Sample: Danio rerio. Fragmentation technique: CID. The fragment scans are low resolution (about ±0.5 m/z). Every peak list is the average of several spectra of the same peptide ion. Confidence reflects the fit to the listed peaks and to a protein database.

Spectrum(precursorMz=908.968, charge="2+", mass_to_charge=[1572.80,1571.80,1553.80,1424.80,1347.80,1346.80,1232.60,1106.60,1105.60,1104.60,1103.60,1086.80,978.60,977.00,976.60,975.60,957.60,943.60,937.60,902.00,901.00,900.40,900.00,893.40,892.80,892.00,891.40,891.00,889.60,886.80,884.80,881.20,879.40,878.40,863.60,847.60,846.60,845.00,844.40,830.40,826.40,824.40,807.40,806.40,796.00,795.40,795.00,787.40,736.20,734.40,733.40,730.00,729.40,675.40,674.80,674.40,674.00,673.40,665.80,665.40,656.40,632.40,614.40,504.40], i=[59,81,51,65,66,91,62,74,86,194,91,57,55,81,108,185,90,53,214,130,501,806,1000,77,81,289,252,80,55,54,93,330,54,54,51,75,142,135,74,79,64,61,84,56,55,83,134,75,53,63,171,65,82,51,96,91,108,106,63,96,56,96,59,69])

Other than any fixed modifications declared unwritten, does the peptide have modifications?
No modifications to list.

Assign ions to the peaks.
504.40 is y4, 614.40 is y5-H2O, 632.40 is y5, 674.00 is y11++, 729.40 is y12-H2O++, 733.40 is y6, 734.40 is y6 isotope, 795.00 is y13++, 824.40 is b7-H2O, 846.60 is y7, 847.60 is y7 isotope, 900.00 is parent-H2O++, 943.60 is a8, 957.60 is y8-H2O, 975.60 is y8, 976.60 is y8 isotope, 1104.60 is y9, 1105.60 is y9 isotope, 1232.60 is y10, 1346.80 is y11, 1347.80 is y11 isotope, 1424.80 is b12-H2O, 1553.80 is b13-H2O, 1571.80 is b13, 1572.80 is b13 isotope

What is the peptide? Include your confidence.
1. EVIENKEEITKEEAR: high, 99%

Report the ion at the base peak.
What appears at m/z 900.00 is parent-H2O++, namely the whole peptide after loss of water.

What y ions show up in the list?
y4, y5, y6, y7, y8, y9, y10, y11 and y13.